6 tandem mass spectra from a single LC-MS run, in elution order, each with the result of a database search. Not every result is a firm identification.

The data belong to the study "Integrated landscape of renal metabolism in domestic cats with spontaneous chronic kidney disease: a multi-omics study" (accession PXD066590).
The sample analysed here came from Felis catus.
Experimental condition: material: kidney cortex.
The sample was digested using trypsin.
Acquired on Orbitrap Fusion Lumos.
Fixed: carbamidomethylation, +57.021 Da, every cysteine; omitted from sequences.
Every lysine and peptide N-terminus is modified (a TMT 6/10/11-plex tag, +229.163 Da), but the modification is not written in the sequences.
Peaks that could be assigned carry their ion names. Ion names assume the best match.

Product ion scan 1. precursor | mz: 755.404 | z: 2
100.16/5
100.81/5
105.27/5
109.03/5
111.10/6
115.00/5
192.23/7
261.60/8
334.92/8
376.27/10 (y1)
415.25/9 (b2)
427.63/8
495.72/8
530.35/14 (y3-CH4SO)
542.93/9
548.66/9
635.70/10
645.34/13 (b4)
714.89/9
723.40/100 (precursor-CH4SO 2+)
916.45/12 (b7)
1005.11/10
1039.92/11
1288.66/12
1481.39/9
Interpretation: ANTEVGDM[Oxidation]AK
Certainty: highly likely, 90%

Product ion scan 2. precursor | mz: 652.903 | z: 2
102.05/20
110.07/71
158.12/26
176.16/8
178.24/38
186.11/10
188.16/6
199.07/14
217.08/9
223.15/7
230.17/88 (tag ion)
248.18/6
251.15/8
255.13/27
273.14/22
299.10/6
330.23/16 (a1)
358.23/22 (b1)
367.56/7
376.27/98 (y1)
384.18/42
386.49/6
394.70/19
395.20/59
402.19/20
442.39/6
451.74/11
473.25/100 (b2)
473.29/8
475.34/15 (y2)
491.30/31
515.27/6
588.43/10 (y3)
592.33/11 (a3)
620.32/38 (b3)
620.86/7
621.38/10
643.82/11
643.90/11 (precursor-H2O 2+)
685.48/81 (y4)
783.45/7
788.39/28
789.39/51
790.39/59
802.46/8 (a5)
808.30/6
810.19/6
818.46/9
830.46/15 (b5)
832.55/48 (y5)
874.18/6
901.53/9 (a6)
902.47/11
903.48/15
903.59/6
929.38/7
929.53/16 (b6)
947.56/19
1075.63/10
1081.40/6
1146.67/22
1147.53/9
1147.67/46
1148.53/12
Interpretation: QDFPLVK
Certainty: almost certain, 99%

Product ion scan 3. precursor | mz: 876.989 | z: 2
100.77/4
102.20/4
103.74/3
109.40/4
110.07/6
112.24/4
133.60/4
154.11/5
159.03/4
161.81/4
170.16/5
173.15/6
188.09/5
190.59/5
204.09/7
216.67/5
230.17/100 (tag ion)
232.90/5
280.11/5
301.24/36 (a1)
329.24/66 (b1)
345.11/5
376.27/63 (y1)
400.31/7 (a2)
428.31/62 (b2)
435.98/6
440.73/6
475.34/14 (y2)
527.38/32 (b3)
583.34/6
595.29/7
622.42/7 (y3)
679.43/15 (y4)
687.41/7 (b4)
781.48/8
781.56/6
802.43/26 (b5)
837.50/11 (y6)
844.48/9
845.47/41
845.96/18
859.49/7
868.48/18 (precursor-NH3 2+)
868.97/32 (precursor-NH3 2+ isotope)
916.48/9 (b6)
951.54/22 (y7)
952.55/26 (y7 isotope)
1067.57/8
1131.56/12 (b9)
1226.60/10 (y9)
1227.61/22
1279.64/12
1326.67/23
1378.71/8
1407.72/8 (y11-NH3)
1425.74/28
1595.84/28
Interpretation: VVVCDNGTGFVK
Certainty: almost certain, 99%

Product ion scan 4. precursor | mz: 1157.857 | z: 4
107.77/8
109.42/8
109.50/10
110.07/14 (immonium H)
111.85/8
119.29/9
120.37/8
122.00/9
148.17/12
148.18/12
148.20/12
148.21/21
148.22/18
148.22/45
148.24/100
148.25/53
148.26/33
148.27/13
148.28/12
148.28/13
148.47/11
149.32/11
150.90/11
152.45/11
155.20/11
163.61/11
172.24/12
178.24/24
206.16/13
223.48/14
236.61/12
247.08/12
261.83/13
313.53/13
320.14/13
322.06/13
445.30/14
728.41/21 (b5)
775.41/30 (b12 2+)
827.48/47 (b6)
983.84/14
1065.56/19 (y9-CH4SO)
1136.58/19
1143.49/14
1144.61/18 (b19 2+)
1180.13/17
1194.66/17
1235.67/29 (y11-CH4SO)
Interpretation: AAVEQVPVEPYHIPLSQAEVIQEGSDVTLVAWGTQVHVM[Oxidation]R
Certainty: about even, 60%

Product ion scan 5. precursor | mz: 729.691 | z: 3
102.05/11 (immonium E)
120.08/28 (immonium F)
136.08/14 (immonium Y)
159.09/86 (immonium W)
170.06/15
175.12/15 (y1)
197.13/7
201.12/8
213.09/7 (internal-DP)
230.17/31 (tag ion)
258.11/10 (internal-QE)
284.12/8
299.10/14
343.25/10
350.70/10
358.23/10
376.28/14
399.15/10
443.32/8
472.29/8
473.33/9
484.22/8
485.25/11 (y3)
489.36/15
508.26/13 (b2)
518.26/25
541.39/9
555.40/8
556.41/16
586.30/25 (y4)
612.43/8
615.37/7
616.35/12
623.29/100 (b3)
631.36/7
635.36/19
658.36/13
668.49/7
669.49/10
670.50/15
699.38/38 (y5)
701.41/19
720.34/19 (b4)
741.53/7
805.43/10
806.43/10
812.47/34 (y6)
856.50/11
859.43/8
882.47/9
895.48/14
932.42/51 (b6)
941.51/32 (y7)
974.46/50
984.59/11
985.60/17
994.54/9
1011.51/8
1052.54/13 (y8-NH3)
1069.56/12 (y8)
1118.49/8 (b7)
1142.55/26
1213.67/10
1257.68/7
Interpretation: YDDPPDWQEILTYFR
Certainty: almost certain, 99%

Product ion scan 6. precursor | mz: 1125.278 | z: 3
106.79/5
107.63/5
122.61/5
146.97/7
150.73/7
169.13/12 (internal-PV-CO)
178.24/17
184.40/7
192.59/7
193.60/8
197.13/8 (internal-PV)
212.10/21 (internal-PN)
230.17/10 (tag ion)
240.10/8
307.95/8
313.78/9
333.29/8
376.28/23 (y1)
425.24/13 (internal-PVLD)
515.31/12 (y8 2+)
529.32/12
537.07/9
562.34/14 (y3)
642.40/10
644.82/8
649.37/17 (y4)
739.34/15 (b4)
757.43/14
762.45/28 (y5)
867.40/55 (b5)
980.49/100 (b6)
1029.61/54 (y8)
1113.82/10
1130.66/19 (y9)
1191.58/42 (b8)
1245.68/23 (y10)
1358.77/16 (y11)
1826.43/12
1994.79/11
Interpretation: FMCAQLPNPVLDSISIIDTPGILSGEK
Certainty: highly likely, 90%